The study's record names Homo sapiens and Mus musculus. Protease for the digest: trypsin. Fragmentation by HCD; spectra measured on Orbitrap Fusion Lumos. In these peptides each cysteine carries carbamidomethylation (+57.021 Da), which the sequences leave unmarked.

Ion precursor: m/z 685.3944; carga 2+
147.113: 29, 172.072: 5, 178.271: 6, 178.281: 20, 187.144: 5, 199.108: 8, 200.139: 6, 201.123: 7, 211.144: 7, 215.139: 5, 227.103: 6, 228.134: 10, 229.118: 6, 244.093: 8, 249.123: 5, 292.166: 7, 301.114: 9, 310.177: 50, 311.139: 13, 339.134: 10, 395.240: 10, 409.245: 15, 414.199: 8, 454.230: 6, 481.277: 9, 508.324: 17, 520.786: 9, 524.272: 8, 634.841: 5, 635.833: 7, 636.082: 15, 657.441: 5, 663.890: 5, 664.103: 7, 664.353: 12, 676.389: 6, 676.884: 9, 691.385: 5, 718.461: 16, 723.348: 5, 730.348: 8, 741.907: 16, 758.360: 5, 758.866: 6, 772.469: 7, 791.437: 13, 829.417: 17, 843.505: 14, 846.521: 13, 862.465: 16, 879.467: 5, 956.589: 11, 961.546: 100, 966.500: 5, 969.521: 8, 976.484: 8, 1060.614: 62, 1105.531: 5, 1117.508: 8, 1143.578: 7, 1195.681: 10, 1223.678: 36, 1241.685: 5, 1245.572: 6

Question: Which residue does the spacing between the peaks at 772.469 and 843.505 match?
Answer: Gap 71.036: alanine (A), residue mass 71.037.

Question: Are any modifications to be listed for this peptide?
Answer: Yes; carbamylation on the N-terminus.

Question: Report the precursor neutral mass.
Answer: The value is 1368.774 Da, the product of (m/z − 1.00728) and 2.

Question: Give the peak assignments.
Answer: 147.11 (y1); 657.44 (y5); 772.47 (y6); 843.51 (y7); 956.59 (y8); 172.07 (b1); 301.11 (b2); 414.20 (b3); 1223.68 (b10); 1195.68 (a10); 676.39 (parent-H2O^2); 676.88 (parent-NH3^2)

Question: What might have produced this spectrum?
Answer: [Carbamyl]-QELLADIQRLK
ID confidence: 90%
Close rivals: n/a

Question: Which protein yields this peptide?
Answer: Cytohesin-1 (CYTH1, Q15438, Homo sapiens), residues 28 to 38; number of other genes with the same peptide: 2.